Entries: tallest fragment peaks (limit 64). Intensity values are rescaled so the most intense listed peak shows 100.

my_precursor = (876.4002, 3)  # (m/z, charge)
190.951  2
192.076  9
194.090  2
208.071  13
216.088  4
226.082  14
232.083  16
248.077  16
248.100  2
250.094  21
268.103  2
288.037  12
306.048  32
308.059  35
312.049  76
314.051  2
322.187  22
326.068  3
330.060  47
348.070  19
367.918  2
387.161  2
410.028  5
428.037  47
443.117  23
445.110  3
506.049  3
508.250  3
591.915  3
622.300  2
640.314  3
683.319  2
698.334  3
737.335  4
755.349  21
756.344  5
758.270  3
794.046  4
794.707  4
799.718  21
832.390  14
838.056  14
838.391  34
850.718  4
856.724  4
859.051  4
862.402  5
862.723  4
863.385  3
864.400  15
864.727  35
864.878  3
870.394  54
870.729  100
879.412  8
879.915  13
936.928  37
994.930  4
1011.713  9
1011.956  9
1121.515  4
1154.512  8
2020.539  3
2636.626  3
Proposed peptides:
1. DDRPRDDRPAAEGEQPQGEGEFR (highly likely, 90%)
Chemical formula: C106H163N37O42
Error: +1.2 ppm
Bond coverage: 8 of 22
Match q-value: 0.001
Source protein: DUF4167 domain-containing protein (CCNA_00920, A0A0H3C6N5)
Protein positions: 230-252
Protein's organism: Caulobacter vibrioides
Order not shown by the fragments: P4-R5, R8-E19, G20-E21, F22-R23
Ion assignments: 322.187: y2 | 387.161: b3 | 508.250: y4 | 622.300: b5-H2O | 640.314: b5 | 737.335: b6-H2O | 755.349: b6 | 799.718: y21³⁺ | 838.056: y22³⁺ | 838.391: y22³⁺ isotope | 870.394: p-H2O³⁺ | 870.729: p-NH3³⁺ | 879.412: y16²⁺ | 879.915: y16²⁺ isotope | 936.928: y17²⁺

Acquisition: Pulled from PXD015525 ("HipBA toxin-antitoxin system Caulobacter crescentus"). organism=Caulobacter vibrioides NA1000. Experimental condition: strain: NA1000; material: cells; genotype: wild type; time: exponential phase; medium: PYE; extract: SCX fraction, IMAC phosphopeptide enrichment. The digesting enzyme was trypsin. Instrument and fragmentation method: Q Exactive, HCD.